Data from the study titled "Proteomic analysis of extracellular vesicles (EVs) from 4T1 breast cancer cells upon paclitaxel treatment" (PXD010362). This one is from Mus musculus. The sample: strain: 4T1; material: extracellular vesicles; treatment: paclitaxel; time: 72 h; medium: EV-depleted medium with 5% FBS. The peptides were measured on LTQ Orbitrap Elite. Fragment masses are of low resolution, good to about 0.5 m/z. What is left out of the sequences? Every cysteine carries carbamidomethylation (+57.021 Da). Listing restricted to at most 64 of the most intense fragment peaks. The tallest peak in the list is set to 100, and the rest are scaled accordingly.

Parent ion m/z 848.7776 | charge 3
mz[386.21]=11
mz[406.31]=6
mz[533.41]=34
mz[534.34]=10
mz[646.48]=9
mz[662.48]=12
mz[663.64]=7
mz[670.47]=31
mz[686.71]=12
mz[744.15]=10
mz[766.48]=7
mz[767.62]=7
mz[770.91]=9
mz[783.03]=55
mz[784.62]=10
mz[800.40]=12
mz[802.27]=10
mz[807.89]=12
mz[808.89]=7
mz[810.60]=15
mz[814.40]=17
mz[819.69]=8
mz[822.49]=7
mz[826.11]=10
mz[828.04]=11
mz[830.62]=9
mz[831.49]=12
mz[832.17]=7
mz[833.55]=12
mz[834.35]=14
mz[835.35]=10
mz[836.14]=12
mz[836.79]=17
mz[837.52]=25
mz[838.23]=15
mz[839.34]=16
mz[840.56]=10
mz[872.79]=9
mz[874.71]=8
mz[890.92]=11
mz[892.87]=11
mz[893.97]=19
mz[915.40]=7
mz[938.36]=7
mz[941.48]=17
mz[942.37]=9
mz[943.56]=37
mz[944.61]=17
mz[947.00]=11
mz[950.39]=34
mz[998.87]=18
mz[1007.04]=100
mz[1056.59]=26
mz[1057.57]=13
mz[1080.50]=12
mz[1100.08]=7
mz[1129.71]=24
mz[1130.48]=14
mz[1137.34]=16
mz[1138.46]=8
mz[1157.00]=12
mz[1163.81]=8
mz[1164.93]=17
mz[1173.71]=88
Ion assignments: 386.21: y3 +NPR | 670.47: y5 +HF | 943.56: y7 +CL | 1056.59: y8 +L | 686.71: y11++ +SNN | 744.15: y12++ +D | 807.89: y13++ +K | 836.79: y14++ +G | 950.39: y16++ +NL | 1129.71: y19++ +FVL | 646.48: b6 | 938.36: b17++ | 1080.50: b19++ +HF | 1137.34: b20++ +N | 766.48: y6-NH3 | 406.31: a4 | 533.41: y4 or b5 | 944.61: y7 isotope | 1057.57: y8 isotope
Likeliest peptide: AKSFVLNLGKDSNNLCLHFNPR
ID confidence: 99%
Mods: only the fixed ones | Formula: C112H178N34O32S | Mass error: +1.7 ppm | Intensity explained: 32% | Organism: Mus musculus | Neutral mass: 2543.311 Da | Residues the ladder does not order: A1-S3, F4-L6, N7-L8, S12-N14, C16-L17, H18-F19, P21-R22